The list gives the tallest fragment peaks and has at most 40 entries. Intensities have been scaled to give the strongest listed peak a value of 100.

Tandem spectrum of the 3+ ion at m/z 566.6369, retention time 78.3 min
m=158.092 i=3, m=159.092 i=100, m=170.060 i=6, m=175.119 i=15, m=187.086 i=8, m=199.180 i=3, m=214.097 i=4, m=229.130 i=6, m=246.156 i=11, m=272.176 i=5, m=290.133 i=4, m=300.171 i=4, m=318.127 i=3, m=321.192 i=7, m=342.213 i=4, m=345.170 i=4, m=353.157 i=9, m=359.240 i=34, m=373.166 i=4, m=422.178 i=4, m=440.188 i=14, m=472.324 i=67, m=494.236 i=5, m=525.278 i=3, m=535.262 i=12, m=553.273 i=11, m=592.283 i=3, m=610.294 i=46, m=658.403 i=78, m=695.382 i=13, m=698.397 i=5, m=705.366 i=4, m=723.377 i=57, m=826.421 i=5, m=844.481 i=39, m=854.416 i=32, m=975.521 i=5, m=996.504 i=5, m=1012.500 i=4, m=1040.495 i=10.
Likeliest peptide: [+57.0215]-SAHSIGLMWWLLAR
P(correct): 65%
Lower-ranked matches: SAH[+57.0215]SIGLMWWLLAR 5%
The site of the modification is ambiguous.
Neutral mass: 1696.889 Da
Fragment assignments for the first candidate:
m=158.092 i=3 = y1-NH3+, m=159.092 i=100 = imm W, m=170.060 i=6 = unassigned, m=175.119 i=15 = y1+, m=187.086 i=8 = unassigned, m=199.180 i=3 = unassigned, m=214.097 i=4 = unassigned, m=229.130 i=6 = y2-NH3+, m=246.156 i=11 = y2+, m=272.176 i=5 = internal-WL-CO, m=290.133 i=4 = internal-MW-CO, m=300.171 i=4 = internal-WL, m=318.127 i=3 = internal-MW, m=321.192 i=7 = y5-NH3++, m=342.213 i=4 = y3-NH3+, m=345.170 i=4 = internal-WW-CO, m=353.157 i=9 = b3+, m=359.240 i=34 = y3+, m=373.166 i=4 = internal-WW, m=422.178 i=4 = b4-H2O+, m=440.188 i=14 = b4+, m=472.324 i=67 = y4+, m=494.236 i=5 = unassigned, m=525.278 i=3 = a5+, m=535.262 i=12 = b5-H2O+, m=553.273 i=11 = b5+, m=592.283 i=3 = b6-H2O+, m=610.294 i=46 = b6+, m=658.403 i=78 = y5+, m=695.382 i=13 = a7+, m=698.397 i=5 = unassigned, m=705.366 i=4 = b7-H2O+, m=723.377 i=57 = b7+, m=826.421 i=5 = a8+, m=844.481 i=39 = y6+, m=854.416 i=32 = b8+, m=975.521 i=5 = y7+, m=996.504 i=5 = unassigned, m=1012.500 i=4 = a9+, m=1040.495 i=10 = b9+.

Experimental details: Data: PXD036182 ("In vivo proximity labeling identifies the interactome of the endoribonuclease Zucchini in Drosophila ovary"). The sample analysed here came from Drosophila melanogaster. Experimental condition: material: ovary; genotype: transgenic Zucchini-TurboID; treatment: bait: Zucchini-TurboID; extract: streptavidin-enriched biotinylated peptides. Proteins were cut into peptides with trypsin. Instrument: Orbitrap Eclipse, HCD.